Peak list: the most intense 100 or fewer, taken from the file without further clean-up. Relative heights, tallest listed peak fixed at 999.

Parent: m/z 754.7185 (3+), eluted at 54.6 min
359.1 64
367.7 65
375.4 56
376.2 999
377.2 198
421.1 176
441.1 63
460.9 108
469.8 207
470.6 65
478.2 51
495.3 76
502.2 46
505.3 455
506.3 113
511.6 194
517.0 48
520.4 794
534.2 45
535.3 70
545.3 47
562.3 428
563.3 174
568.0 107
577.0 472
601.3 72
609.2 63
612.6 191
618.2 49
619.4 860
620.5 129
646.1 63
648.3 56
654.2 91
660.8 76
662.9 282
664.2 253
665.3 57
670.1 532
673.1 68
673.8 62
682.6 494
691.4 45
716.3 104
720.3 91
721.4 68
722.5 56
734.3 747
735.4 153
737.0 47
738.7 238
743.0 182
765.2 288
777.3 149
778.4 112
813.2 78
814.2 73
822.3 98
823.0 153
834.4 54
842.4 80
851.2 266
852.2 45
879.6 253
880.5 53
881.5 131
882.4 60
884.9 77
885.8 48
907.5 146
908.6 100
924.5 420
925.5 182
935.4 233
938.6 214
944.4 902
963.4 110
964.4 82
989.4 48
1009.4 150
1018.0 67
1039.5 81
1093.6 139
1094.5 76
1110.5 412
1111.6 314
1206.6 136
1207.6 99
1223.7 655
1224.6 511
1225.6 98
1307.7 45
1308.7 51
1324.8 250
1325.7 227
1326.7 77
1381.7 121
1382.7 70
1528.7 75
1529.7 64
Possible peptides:
#1 NLGPINEWWITGFDGGEK(+229.16) (confidence 99%)
Molecular formula: C102[13C]4H153N24[15N]O30 | Intensity explained: 75% | Cleavages seen: 14 of 17 | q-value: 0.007 | Protein match: DNA (cytosine-5)-methyltransferase 1 (DNMT1, P26358) | Position in protein: 457-474 | Observed mass: 2261.134 Da
Ions assigned:
mz,ion
367.7,y(5)²⁺
376.2,y(1)
377.2,y(1)+i
469.8,y(7)²⁺
495.3,b(5)
505.3,y(2)
506.3,y(2)+i
520.4,y(8)²⁺
545.3,y(3)-NH3
562.3,y(3)
563.3,y(3)+i
568.0,y(9)-H2O²⁺
577.0,y(9)²⁺
601.3,y(4)-H2O
609.2,b(6)
612.6,b(10)²⁺
619.4,y(4)
620.5,y(4)+i
662.9,b(11)²⁺
670.1,y(10)²⁺
682.6,b(12)-H2O²⁺
691.4,b(12)²⁺
720.3,b(7)-H2O
734.3,y(5)
735.4,y(5)+i
765.2,b(13)²⁺
822.3,b(14)²⁺
851.2,b(15)²⁺
879.6,b(16)²⁺
881.5,y(6)
882.4,y(6)+i
907.5,b(8)-NH3
908.6,b(8)-NH3+i
924.5,b(8)
925.5,b(8)+i
938.6,y(7)
944.4,b(17)²⁺
989.4,y(15)²⁺
1018.0,y(16)²⁺
1039.5,y(8)
1110.5,b(9)
1111.6,b(9)+i
1223.7,b(10)
1224.6,b(10)+i
1307.7,b(11)-NH3
1324.8,b(11)
1325.7,b(11)+i
1381.7,b(12)
1382.7,b(12)+i
1528.7,b(13)
1529.7,b(13)+i

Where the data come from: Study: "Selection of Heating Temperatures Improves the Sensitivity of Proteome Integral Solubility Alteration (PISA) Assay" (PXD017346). The sample under study is from Homo sapiens. The sample: material: cell line lysate. Digestion: trypsin. Instrument and fragmentation method: Orbitrap Fusion, CID. Expect fragment mass errors of up to 0.5 m/z.